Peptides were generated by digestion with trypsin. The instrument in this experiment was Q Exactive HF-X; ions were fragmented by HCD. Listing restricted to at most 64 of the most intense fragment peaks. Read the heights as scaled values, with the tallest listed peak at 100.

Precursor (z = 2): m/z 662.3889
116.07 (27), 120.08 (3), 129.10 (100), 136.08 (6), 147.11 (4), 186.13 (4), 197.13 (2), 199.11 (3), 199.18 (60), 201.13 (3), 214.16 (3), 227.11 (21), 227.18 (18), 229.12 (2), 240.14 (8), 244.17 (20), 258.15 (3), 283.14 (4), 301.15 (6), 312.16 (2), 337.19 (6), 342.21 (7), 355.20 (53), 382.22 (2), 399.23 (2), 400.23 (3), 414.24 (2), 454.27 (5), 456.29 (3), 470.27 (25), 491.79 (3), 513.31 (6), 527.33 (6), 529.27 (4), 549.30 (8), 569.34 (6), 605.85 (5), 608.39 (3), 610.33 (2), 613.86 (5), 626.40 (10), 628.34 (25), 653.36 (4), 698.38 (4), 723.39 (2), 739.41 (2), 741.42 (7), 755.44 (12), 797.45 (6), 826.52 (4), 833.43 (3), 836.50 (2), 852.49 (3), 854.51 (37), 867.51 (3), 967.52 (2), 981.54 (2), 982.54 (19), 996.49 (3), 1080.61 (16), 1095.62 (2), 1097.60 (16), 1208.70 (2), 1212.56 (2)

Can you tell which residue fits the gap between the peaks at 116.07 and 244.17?
It works out to 128.10, which fits lysine (K) (residue mass 128.09).

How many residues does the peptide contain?
It has 12 residues.

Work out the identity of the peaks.
116.07,y1 +P
244.17,y2 +K
470.27,y4 +PE
569.34,y5 +V
698.38,y6 +E
797.45,y7 +V
491.79,y9++ +GK
1097.60,y10 +D
549.30,y10++
605.85,y11++ +I
227.18,b2 +II
342.21,b3 +D
399.23,b4 +G
527.33,b5 +K
626.40,b6 +V
755.44,b7 +E
854.51,b8 +V
1080.61,b10 +PE
1208.70,b11 +K
355.20,y3-H2O
454.27,y8-H2O++
608.39,b6-H2O
836.50,b8-H2O
199.18,a2
186.13,int. GK
197.13,int. VP
199.11,int. PE-CO
201.13,int. ID-CO
227.11,int. PE
229.12,int. ID
240.14,int. EK-H2O
258.15,int. EK
301.15,int. DGK
400.23,int. DGKV
414.24,int. IDGK
456.29,int. KVEV

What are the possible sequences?
IIDGKVEVPEKP
Reliability: 99%
Alternatives: none

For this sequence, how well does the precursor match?
The computed m/z is 662.3796; the error is therefore +14.1 ppm.

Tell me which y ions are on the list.
y1, y2, y4, y5, y6, y7, y9, y10 and y11.

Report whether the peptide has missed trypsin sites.
Uncut after K5; total 1.